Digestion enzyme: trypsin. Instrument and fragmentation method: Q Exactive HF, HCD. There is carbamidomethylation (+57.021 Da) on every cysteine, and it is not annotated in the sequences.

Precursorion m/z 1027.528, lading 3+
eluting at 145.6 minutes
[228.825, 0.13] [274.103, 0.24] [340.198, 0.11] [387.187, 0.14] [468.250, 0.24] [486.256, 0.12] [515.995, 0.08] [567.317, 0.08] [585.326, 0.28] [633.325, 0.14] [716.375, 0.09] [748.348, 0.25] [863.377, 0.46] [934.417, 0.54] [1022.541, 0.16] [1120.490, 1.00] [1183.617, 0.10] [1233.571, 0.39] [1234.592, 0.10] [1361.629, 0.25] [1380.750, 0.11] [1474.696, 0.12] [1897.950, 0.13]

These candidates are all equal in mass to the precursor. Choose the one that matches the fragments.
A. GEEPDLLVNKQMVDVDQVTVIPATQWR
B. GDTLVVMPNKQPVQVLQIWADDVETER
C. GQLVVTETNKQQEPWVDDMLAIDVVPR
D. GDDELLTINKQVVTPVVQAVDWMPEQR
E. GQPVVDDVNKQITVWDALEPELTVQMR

Selected: B, GDTLVVMPNKQPVQVLQIWADDVETER.

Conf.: 0.99
Peaks accounted for: 633.325: y5, 748.348: y6, 863.377: y7, 934.417: y8, 1120.490: y9, 1233.571: y10, 1361.629: y11, 1474.696: y12, 1897.950: y16, 274.103: b3, 387.187: b4, 486.256: b5, 585.326: b6, 716.375: b7, 1183.617: b11, 468.250: b5-H2O, 567.317: b6-H2O, 340.198: PNK internal